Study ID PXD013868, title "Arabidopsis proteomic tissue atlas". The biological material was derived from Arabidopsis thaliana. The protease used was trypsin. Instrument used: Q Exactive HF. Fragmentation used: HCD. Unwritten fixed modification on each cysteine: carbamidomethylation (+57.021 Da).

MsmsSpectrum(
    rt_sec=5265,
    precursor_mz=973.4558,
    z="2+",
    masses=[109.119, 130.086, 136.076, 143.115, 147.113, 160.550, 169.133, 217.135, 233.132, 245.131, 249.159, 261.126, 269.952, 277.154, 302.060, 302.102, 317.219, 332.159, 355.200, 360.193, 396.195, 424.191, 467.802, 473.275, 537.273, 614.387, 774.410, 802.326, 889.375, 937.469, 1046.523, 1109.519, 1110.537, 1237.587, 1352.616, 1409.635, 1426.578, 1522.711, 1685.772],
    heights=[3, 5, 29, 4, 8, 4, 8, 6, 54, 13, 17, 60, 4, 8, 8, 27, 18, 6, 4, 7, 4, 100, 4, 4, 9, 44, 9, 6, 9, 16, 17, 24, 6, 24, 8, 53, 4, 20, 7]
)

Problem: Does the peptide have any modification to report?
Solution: Yes. Present: oxidation on M1.

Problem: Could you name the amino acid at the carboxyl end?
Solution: Lysine (K).

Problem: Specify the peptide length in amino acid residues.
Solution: Peptide length = 18 residues.

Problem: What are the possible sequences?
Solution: M[Oxidation]IYLGDGAGDYCPSLGLK (secure)

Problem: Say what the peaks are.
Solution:
m/z 147.113: y1+
m/z 317.219: y3+
m/z 614.387: y6+
m/z 774.410: y7+
m/z 937.469: y8+
m/z 1109.519: y10+
m/z 1237.587: y12+
m/z 1352.616: y13+
m/z 1409.635: y14+
m/z 1522.711: y15+
m/z 1685.772: y16+
m/z 261.126: b2+
m/z 424.191: b3+
m/z 537.273: b4+
m/z 130.086: y1-NH3+
m/z 360.193: b3-CH4SO+
m/z 473.275: b4-CH4SO+
m/z 233.132: a2+
m/z 396.195: a3+
m/z 249.159: internal-IY-CO
m/z 277.154: internal-IY
m/z 355.200: internal-PSLG
m/z 136.076: imm. Y

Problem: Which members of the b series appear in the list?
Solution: b2, b3 and b4.

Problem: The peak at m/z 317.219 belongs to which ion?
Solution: Assignment for m/z 317.219: y3+, i.e. the last 3 residues (GLK), charge 1+.

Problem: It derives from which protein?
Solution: Inorganic pyrophosphatase 2 (At1g17710, Q9FZ62), residues 177 to 194; the same sequence is also encoded elsewhere (other genes: 2).

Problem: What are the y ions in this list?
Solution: y1, y3, y6, y7, y8, y10, y12, y13, y14, y15 and y16.